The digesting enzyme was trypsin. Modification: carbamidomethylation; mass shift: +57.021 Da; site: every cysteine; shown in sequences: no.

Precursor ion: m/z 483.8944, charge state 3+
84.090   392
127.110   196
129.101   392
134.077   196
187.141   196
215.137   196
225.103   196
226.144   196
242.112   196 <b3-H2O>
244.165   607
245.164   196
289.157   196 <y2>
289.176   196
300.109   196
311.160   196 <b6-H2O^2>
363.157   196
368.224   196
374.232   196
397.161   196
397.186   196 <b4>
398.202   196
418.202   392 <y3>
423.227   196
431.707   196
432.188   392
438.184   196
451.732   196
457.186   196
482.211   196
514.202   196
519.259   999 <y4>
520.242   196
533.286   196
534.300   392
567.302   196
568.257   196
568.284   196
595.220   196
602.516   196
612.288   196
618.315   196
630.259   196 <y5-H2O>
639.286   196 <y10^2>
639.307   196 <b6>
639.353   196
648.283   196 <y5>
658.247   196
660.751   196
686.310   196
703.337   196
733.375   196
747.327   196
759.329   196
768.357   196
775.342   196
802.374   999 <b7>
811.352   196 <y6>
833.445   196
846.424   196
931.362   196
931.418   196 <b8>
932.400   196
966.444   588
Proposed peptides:
* ATSHIEYETENR [99%]
PTMs: none; Chemical formula: C60H92N18O24; Mass error: +5.6 ppm; Matched intensity: 28%; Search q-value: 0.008; From protein: Elongation factor Tu (tuf, P56003); Position in protein: 64-75; Organism: Helicobacter pylori; Cleavage: one end was not made by the enzyme; Residues the ladder does not order: A1-T2, S3-H4, I5-E6, N11-R12